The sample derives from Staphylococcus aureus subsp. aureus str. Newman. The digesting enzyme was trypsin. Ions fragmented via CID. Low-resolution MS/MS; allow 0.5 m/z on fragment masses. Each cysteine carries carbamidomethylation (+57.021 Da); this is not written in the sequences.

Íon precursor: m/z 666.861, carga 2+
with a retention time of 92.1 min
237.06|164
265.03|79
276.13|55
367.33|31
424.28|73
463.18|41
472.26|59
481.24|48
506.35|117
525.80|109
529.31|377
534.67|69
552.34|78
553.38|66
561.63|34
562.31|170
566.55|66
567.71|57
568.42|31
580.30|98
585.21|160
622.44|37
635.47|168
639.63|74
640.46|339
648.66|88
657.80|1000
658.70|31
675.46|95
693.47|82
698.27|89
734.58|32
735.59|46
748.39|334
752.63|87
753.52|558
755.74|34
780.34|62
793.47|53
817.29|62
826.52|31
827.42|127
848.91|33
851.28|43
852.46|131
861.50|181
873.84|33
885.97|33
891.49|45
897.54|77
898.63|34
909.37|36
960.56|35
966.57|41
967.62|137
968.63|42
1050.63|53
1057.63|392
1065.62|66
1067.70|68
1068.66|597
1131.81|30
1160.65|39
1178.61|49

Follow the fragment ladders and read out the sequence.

The precursor ion at m/z 666.861 carries charge 2+, so its neutral mass is 1331.707 Da.

From the C-terminus, the y series, with water plus one proton (19.018) as its origin:
y(n) 367.33: +348.31 = unidentified residues
y(n) 424.28: +56.95 = G
y(n) 553.38: +129.10 = E
y(n) 640.46: +87.08 = S
y(n) 753.52: +113.06 = L/I
y(n) 852.46: +98.94 = V
y(n) 967.62: +115.16 = D
y(n) 1068.66: +101.04 = T
From: last y ion; to: whole peptide (MH+); difference: 264.05 = a gap (could be T + Y, in either order)

b series from the N-terminal end, starting value H+ (1.007):
b2 265.03: +264.02 = a gap (could be T + Y, in either order)
b4 481.24: +216.21 = a gap (could be D + T, or E + S, in either order)
b5 580.30: +99.06 = V
b6 693.47: +113.17 = L/I
b7 780.34: +86.87 = S
b8 909.37: +129.03 = E
b9 966.57: +57.20 = G
b10 1065.62: +99.05 = V
b11 1178.61: +112.99 = L/I
Gap from the last b ion to MH+ - H2O: 136.09 = unidentified residues

The steps fix {264.02}TDVLSEGVL{136.09}, where a mass stands for residues that they leave open. Any L could be I.

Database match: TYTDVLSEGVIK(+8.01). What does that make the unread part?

264.02: TY, 264.111 by calculation
136.09: K(+8.01), 136.109 by calculation
Total: 1331.706 Da calculated, 1331.707 Da from the precursor.

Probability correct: 0.99
Peak identities: 237.06 -> a2; 265.03 -> b2; 367.33 -> y3; 424.28 -> y4; 463.18 -> b4-18; 481.24 -> b4; 552.34 -> a5; 553.38 -> y5; 562.31 -> b5-18; 580.30 -> b5; 622.44 -> y6-18; 640.46 -> y6; 657.80 -> prec-18^2; 675.46 -> b6-18; 693.47 -> b6; 735.59 -> y7-18; 753.52 -> y7; 780.34 -> b7; 852.46 -> y8; 891.49 -> b8-18; 909.37 -> b8; 966.57 -> b9; 967.62 -> y9; 968.63 -> y9 13C; 1050.63 -> y10-18; 1065.62 -> b10; 1068.66 -> y10; 1160.65 -> b11-18; 1178.61 -> b11